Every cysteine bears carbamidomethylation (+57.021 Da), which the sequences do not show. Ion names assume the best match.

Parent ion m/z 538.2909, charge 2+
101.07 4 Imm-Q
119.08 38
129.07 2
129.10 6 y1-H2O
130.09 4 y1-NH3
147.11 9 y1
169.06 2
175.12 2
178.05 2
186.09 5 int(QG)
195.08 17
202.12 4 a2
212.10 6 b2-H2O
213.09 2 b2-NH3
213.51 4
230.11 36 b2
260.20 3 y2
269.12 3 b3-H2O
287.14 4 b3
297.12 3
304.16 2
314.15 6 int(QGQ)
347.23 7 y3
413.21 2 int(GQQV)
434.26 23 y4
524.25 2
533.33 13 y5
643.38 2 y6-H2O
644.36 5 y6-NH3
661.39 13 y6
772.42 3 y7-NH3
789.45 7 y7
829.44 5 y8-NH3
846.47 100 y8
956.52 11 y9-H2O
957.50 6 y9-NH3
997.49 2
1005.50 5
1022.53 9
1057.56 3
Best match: TQGQQVSSLK, probability 0.99
PTMs: none
Formula: C44H78N14O17
Calculated monoisotopic mass: 1074.5669 Da
Precursor error: +0.3 ppm
Matched intensity: 75%
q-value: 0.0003
Source protein: Enhancer of mRNA-decapping protein 3 (EDC3, Q96F86)
Position in protein: 388-397
Taxon: Homo sapiens
Precursor neutral mass: 1074.567 Da
Stretches of unproven order: T1-Q2

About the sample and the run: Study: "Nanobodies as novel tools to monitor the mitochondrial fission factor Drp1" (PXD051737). Organism(s): Homo sapiens. Conditions of this sample: strain: HEK293; material: cell lysate pull-down (bound fraction); extract: nanotrap immunoprecipitation. Enzymatic digestion was performed using trypsin. Spectra were acquired on Q Exactive HF. Fragment peaks have been charge-reduced to 1+ wherever their charge could be determined.